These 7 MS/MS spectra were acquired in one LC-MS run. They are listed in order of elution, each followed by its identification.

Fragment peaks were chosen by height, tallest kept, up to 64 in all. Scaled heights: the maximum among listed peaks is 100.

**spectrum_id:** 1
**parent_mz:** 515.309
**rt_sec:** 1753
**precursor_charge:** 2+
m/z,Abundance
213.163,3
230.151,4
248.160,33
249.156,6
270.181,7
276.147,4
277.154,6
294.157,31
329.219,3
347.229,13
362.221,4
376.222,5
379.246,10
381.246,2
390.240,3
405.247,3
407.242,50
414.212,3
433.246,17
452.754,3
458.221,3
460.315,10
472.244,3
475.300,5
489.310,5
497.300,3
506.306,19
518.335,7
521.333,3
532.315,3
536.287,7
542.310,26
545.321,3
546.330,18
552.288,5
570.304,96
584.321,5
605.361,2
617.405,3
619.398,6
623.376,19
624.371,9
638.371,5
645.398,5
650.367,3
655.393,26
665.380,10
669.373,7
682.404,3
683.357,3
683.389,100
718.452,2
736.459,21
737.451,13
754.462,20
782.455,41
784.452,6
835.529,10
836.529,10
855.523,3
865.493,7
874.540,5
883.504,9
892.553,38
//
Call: HGVIYLVTK - 99%
Modifications: none | Intensity explained: 81%
Annotation:
230.151 → y_2-18
248.160 → y_2
270.181 → int GVI
276.147 → b_3-18
277.154 → int IY
294.157 → b_3
329.219 → y_3-18
347.229 → y_3
376.222 → int VIY
379.246 → a_4
390.240 → int IYL
407.242 → b_4
433.246 → b_8-18^2+
460.315 → y_4
489.310 → int VIYL
506.306 → p-18^2+
542.310 → a_5
552.288 → b_5-18
570.304 → b_5
605.361 → y_5-18
623.376 → y_5
655.393 → a_6
665.380 → b_6-18
683.389 → b_6
718.452 → y_6-18
736.459 → y_6
754.462 → a_7
782.455 → b_7
835.529 → y_7
865.493 → b_8-18
874.540 → y_8-18
883.504 → b_8
892.553 → y_8

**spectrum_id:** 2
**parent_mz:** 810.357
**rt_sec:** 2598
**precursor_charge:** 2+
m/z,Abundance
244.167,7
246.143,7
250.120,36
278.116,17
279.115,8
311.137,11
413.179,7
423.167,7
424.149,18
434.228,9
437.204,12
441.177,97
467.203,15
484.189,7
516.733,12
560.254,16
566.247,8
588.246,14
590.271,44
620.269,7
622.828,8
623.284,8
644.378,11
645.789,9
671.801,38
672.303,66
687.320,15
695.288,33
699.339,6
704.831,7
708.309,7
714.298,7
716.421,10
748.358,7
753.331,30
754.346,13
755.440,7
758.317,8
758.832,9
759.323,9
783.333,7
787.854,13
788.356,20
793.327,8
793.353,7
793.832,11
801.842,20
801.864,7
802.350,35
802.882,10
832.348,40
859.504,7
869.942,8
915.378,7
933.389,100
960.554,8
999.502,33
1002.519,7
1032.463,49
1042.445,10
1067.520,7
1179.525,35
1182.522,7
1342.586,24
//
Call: NYYFVTHEEMMR - 99%
Modifications: none | Intensity explained: 67%
Annotation:
250.120 → a_2
278.116 → b_2
311.137 → int YF
413.179 → a_3
423.167 → b_3-18
424.149 → b_3-17
437.204 → y_3
441.177 → b_3
467.203 → y_7^2+
516.733 → y_8^2+
560.254 → a_4
566.247 → y_4
588.246 → b_4
590.271 → y_9^2+
671.801 → y_10^2+
687.320 → b_5
695.288 → y_5
714.298 → b_11-18^2+
753.331 → y_11^2+
788.356 → b_6
801.842 → p-17^2+
802.350 → p-17^2+ isotope
832.348 → y_6
915.378 → y_7-18
933.389 → y_7
1032.463 → y_8
1179.525 → y_9
1342.586 → y_10

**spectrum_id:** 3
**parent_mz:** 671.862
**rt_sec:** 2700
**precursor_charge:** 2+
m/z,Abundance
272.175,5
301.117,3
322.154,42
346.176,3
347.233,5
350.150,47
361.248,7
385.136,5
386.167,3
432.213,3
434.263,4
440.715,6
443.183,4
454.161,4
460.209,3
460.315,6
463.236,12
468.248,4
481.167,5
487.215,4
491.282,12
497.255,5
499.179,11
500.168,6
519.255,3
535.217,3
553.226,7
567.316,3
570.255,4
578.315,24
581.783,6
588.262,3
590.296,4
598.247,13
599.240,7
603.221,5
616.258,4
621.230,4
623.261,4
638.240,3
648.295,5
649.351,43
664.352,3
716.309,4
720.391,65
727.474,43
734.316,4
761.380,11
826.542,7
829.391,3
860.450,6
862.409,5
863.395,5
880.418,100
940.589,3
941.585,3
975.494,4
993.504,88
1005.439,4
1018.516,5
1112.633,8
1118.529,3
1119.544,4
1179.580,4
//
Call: ETGDNVGPLVITK - 99%
Modifications: none | Intensity explained: 18%
Annotation:
361.248 → y_3
385.136 → b_4-18
460.315 → y_4
499.179 → b_5-18
500.168 → b_5-17
588.262 → a_6
598.247 → b_6-18
599.240 → b_6-17
616.258 → b_6
727.474 → y_7
826.542 → y_8
940.589 → y_9
941.585 → y_9 isotope
1112.633 → y_11
1179.580 → b_12-17
Likely also present: YWLC[Carbamidomethyl]AASGSSIK/2 at m/z 671.83, with y_3 347.233, b_2 350.150, y_4 434.263, b_3 463.236, y_5 491.282, y_6 578.315, y_7 649.351, y_8 720.391, y_9 880.418, y_10 993.504

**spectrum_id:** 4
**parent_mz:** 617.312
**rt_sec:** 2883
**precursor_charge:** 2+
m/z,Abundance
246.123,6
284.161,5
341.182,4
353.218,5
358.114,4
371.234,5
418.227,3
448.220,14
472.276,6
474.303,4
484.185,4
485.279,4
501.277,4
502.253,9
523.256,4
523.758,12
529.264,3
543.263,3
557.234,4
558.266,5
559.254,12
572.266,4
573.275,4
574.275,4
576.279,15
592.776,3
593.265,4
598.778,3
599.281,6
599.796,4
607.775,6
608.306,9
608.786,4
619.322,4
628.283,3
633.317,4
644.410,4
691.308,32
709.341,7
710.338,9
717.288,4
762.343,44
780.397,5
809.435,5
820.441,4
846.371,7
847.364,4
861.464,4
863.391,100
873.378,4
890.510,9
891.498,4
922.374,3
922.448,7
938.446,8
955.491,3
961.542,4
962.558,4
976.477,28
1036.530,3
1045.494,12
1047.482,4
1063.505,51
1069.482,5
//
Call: GISLTADQWDK - 99%
Modifications: none | Intensity explained: 61%
Annotation:
353.218 → b_4-18
371.234 → b_4
448.220 → y_3
472.276 → b_5
523.256 → y_9-18^2+
558.266 → y_4-18
559.254 → y_4-17
576.279 → y_4
608.306 → p-18^2+
691.308 → y_5
762.343 → y_6
846.371 → y_7-17
863.391 → y_7
976.477 → y_8
1045.494 → y_9-18
1063.505 → y_9

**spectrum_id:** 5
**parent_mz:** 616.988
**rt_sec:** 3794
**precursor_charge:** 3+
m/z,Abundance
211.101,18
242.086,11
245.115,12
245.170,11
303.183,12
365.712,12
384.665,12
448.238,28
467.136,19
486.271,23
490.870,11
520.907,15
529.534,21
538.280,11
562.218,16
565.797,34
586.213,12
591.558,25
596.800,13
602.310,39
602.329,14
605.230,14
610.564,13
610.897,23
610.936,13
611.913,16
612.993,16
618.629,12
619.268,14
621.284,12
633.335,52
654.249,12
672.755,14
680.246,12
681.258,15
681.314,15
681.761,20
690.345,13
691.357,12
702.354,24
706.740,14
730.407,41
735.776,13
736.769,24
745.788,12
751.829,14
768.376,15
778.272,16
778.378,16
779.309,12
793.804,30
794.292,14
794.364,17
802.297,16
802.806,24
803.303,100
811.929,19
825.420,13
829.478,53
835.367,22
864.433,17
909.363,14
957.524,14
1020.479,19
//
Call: RIESFC[Carbamidomethyl]VQVNQILDK - 90%
Modifications: carbamidomethylation on C6 | Intensity explained: 18%
Annotation:
245.115 → y_2-17
365.712 → y_6^2+
486.271 → b_4
633.335 → b_5
730.407 → y_6
829.478 → y_7
957.524 → y_8
1020.479 → b_8

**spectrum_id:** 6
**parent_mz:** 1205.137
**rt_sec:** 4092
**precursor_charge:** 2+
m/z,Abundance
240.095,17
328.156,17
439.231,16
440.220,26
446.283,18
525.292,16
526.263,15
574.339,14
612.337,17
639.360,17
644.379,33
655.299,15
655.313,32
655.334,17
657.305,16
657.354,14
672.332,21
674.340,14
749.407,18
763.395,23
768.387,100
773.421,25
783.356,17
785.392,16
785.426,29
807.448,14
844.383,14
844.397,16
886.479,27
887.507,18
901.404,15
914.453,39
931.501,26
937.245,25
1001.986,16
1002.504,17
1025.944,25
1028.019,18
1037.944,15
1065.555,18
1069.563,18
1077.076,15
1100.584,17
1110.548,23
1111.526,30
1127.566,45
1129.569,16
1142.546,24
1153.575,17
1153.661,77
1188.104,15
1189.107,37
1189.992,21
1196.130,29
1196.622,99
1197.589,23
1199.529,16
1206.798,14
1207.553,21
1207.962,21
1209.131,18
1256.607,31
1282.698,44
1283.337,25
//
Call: QQVTSQLENVEPAVIEAQQAVK - 90%
Modifications: none | Intensity explained: 45%
Annotation:
240.095 → b_2-17
439.231 → b_4-18
440.220 → b_4-17
526.263 → b_5-18
644.379 → y_6
655.299 → b_6-17
672.332 → b_6
768.387 → b_7-17
773.421 → y_7
785.426 → b_7
914.453 → b_8
1077.076 → y_20^2+
1110.548 → b_10-17
1127.566 → b_10
1153.661 → y_11
1196.130 → p-18^2+
1196.622 → p-17^2+
1256.607 → b_11
1282.698 → y_12

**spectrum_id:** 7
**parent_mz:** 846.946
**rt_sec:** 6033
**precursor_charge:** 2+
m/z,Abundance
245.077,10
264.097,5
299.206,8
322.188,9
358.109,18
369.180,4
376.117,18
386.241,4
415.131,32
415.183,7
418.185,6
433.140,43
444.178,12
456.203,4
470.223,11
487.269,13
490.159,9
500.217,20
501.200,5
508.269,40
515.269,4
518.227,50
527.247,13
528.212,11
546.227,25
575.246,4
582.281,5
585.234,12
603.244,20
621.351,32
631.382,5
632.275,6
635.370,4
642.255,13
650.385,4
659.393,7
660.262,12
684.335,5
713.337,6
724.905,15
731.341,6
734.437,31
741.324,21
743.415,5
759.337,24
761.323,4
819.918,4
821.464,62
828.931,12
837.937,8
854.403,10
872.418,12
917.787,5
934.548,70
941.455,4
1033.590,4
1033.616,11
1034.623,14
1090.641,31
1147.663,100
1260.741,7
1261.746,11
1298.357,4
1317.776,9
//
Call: EDMGIGGVLSLLWFR - 99%
Modifications: none | Intensity explained: 80%
Annotation:
245.077 → b_2
322.188 → y_2
358.109 → b_3-18
376.117 → b_3
415.131 → b_4-18
433.140 → b_4
508.269 → y_3
518.227 → a_5
528.212 → b_5-18
546.227 → b_5
575.246 → a_6
585.234 → b_6-18
603.244 → b_6
621.351 → y_4
632.275 → a_7
642.255 → b_7-18
650.385 → y_12-18^2+
659.393 → y_12^2+
660.262 → b_7
724.905 → y_13^2+
731.341 → a_8
734.437 → y_5
741.324 → b_8-18
759.337 → b_8
821.464 → y_6
837.937 → p-18^2+
854.403 → b_9-18
872.418 → b_9
934.548 → y_7
941.455 → b_10-18
1033.616 → y_8
1090.641 → y_9
1147.663 → y_10
1260.741 → y_11
1261.746 → y_11 isotope
1317.776 → y_12

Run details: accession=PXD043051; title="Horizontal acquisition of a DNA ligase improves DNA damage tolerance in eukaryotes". The sample was taken from Adineta vaga. Sample details: material: whole animal soluble protein extract. Peptides were produced with trypsin as the protease. The peptides were measured on timsTOF Pro.